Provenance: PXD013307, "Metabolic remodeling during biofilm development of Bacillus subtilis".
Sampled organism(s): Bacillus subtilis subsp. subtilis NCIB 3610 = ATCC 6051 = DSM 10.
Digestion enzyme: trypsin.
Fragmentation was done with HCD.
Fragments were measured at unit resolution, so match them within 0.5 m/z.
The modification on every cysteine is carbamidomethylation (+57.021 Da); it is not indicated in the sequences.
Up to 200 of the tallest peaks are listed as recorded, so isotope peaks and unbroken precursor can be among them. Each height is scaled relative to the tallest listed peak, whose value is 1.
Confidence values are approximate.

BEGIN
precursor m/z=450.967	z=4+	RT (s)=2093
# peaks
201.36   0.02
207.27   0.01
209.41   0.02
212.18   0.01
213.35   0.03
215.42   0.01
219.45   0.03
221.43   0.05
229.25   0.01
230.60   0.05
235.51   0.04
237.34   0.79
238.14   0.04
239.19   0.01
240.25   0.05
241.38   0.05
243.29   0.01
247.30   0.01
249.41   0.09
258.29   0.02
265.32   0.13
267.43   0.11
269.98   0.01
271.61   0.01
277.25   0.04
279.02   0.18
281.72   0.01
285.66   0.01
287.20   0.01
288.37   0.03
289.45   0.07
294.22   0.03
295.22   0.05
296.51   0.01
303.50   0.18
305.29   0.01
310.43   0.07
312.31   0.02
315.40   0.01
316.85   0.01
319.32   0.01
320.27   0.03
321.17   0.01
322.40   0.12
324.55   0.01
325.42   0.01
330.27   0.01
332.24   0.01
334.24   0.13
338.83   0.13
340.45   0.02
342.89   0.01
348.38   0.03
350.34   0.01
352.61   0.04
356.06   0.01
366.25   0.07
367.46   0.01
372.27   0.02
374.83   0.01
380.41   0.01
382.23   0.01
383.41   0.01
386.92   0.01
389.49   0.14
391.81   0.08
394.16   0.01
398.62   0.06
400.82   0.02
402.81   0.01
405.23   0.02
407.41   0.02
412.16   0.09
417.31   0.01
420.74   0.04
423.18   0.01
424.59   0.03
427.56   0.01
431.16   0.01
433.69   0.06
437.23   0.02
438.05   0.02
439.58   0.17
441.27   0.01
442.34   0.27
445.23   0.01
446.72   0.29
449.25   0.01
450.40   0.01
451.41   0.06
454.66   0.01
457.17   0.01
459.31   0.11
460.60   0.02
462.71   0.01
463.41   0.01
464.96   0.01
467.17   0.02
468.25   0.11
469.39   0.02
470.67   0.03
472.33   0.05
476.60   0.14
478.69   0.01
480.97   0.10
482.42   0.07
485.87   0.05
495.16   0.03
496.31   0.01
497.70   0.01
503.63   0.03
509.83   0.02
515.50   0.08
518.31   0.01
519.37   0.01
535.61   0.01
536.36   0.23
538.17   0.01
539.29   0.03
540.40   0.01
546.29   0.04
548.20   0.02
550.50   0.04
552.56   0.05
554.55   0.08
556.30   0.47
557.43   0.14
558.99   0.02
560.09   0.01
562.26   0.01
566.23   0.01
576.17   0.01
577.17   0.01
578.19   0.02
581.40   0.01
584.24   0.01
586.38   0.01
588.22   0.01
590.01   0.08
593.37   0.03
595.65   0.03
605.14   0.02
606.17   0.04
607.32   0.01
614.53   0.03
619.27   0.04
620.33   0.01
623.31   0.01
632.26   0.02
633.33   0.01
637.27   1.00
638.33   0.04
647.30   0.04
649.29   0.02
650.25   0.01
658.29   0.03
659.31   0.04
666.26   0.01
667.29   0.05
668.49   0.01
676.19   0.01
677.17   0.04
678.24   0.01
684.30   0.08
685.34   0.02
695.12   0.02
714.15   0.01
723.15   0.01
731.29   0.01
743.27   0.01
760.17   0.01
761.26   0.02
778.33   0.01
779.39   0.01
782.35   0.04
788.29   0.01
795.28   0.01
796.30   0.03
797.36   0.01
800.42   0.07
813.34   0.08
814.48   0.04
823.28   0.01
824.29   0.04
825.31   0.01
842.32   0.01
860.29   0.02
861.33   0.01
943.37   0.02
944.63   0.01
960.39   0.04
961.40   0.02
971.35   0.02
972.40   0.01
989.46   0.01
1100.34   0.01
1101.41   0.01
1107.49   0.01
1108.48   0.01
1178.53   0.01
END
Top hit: QEVEHAFFEQPHFR
Probability correct: 0.99
PTMs: none
Elemental formula: C83H113N23O23
Theoretical neutral mass: 1799.8380 Da
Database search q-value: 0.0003
Protein match: Cyclo(L-leucyl-L-leucyl) synthase (yvmC, O34351)
Location: 131-144
Protein's organism: Bacillus subtilis
Precursor neutral mass: 1799.839 Da
Peak assignments: y4++ = 279.02, y2 = 322.40, b7-H2O++ = 412.16, y10+++ = 439.58, y3-NH3 = 442.34, p-H2O++++ = 446.72, y3 = 459.31, b4-H2O = 468.25, b4-H2O 13C = 469.39, y7++ = 480.97, y4 = 556.30, y4 13C = 557.43, y5 = 684.30, y5 13C = 685.34, y6 = 813.34, y6 13C = 814.48, y7 = 960.39, y7 13C = 961.40